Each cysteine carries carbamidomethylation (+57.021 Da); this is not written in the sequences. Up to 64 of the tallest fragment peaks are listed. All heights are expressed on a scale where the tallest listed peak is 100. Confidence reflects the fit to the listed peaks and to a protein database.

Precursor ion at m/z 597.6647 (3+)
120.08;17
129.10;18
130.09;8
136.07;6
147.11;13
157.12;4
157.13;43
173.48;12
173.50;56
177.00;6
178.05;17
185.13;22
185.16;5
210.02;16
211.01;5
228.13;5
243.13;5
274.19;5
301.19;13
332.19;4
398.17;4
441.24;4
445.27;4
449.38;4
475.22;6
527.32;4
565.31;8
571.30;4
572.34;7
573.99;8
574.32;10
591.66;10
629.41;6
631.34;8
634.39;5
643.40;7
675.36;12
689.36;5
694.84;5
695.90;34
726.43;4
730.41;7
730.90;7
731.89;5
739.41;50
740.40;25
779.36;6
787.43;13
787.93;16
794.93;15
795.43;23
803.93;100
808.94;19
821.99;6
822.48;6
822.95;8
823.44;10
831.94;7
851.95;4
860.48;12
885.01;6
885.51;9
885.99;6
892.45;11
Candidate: ALESPERPFLAILGGAK with a sodium ion in place of a proton (+21.982 Da); the site is not settled
Probability: 90%
Source protein: Phosphoglycerate kinase 1 (Pgk1, P09411)
Protein positions: 200-216
Precursor neutral mass: 1789.972 Da
Assigned peaks: Imm-F at 120.08, y1-18 at 129.10, y1-17 at 130.09, y1 at 147.11, a2 at 157.13, b2 at 185.13, int(LGG) at 228.13, int(LE) at 243.13, y4 at 332.19, y5 at 445.27, y16^3 at 573.99, y16^3 13C at 574.32, parent-18^3 at 591.66, y7 at 629.41, y13^2 at 695.90, b13^2 at 730.41, y14-17^2 at 730.90, y14^2 at 739.41, b15^2 at 787.43, b15^2 13C at 787.93, y15-18^2 at 794.93, y15-17^2 at 795.43, y15^2 at 803.93, b16^2 at 822.95, y16-17^2 at 851.95, y16^2 at 860.48

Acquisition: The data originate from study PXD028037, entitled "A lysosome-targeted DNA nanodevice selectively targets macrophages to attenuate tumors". The biological material was derived from Mus musculus. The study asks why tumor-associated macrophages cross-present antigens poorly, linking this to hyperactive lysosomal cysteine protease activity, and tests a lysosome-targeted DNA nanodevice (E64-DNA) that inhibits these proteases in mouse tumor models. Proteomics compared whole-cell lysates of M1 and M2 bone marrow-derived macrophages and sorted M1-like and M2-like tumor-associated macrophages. Enzyme used for proteolysis: trypsin. The instrument was Orbitrap Fusion Lumos, and the fragmentation method was HCD.